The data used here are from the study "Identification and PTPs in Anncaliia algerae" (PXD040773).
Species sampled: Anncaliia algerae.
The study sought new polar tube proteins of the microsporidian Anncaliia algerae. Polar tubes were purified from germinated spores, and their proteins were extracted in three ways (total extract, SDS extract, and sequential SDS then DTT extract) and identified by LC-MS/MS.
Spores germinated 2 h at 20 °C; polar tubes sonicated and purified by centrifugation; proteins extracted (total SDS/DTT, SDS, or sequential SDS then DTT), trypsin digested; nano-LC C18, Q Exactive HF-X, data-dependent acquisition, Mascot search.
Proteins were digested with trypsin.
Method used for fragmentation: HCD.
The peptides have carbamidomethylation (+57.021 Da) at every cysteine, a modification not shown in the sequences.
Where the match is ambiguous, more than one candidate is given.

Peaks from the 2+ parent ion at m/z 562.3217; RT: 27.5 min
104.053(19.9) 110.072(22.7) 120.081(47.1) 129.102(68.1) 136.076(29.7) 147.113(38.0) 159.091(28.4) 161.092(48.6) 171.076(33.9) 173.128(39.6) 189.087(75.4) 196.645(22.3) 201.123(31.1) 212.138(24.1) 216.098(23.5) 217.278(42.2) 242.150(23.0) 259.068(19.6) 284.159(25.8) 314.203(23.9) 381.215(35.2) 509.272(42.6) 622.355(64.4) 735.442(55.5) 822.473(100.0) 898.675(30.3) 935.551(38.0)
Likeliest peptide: TSLSLIQSFK
ID confidence: 0.99
Mods: none; Mass error: +0.3 ppm; Cleavages seen: 7 of 9; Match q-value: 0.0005; Protein: SEC63 domain-containing protein (H312_02576, A0A059EZ59); Order not fixed by the main ion series: T1-S2, S8-F9
Peak identities:
* 120.08 = Imm-F
* 129.10 = y1-H2O
* 147.11 = y1
* 161.09 = a2
* 171.08 = b2-H2O
* 173.13 = int. SL-CO
* 189.09 = b2
* 201.12 = int. SL
* 216.10 = int. QS
* 242.15 = int. IQ
* 284.16 = b3-H2O
* 381.22 = y3
* 509.27 = y4
* 622.36 = y5
* 735.44 = y6
* 822.47 = y7
* 935.55 = y8